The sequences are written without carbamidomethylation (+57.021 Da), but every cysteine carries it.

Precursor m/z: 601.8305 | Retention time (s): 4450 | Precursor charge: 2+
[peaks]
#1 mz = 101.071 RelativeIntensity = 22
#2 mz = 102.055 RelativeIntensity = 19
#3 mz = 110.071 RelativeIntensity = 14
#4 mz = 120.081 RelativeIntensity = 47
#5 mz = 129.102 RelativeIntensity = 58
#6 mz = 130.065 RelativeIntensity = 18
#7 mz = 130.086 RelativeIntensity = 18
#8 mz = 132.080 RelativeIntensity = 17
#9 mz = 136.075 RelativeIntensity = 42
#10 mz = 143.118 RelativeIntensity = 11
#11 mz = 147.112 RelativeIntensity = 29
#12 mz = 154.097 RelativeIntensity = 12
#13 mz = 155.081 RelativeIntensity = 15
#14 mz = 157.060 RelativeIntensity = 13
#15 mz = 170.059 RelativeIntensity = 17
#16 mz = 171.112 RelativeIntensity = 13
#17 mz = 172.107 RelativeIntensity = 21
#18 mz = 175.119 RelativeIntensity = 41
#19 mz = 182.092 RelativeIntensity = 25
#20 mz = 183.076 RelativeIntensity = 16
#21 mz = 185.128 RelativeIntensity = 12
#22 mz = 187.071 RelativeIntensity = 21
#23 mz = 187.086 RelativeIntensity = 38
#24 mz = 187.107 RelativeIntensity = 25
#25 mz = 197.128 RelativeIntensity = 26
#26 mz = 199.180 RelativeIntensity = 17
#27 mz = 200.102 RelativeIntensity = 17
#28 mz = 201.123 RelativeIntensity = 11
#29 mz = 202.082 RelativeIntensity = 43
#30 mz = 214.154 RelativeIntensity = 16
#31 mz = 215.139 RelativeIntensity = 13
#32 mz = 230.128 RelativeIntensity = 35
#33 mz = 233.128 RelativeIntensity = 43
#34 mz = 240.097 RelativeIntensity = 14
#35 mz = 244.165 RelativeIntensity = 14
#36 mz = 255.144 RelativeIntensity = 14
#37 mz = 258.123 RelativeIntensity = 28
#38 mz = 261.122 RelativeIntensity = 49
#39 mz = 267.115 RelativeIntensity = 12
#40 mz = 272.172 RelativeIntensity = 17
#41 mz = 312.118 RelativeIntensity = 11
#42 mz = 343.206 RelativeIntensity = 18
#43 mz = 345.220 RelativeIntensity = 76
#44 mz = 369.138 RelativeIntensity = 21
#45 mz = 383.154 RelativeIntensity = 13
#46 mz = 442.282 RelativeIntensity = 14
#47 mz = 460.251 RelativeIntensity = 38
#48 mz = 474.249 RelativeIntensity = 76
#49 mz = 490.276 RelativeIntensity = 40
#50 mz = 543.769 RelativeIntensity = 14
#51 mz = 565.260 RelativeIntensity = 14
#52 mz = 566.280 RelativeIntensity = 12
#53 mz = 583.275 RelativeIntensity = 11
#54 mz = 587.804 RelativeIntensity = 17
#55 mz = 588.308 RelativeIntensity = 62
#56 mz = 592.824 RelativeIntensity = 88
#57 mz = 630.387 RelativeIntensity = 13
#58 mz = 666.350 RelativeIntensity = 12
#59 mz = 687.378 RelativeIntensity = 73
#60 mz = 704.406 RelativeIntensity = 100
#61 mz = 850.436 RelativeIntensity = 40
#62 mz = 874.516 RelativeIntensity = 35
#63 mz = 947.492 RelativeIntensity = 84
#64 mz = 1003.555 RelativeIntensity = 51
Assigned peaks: 175.119 = y1; 272.172 = y2; 343.206 = y3; 490.276 = y4; 704.406 = y6; 874.516 = y8; 1003.555 = y9; 200.102 = b2; 255.144 = y2-17; 687.378 = y6-17; 182.092 = b2-18; 183.076 = b2-17; 312.118 = b3-17; 369.138 = b4-17; 583.275 = b6-17; 101.071 = a1; 172.107 = a2; 592.824 = precursor-18(2+); 102.055 = imm. E; 120.081 = imm. F
Peptide: QAEGITIFAPR [0.99]
Modified residues: none | Formula: C54H87N15O16 | Calculated mass: 1201.6455 Da | Precursor error: +0.8 ppm | Matched intensity: 37% | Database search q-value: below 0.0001 | Observed mass: 1201.646 Da

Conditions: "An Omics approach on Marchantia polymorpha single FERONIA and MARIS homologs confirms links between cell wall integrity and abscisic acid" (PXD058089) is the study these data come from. Source species: Marchantia polymorpha. Conditions of this sample: run type: fraction series; material: thallus with rhizoids; pooled conditions: Tak-1, Tak-2, Mpfer-1, Mpmri-1; extract: strong cation exchange fractionation; fraction: SCX fraction 8. For digestion, trypsin was used. Spectra were recorded on Q Exactive Plus using HCD fragmentation.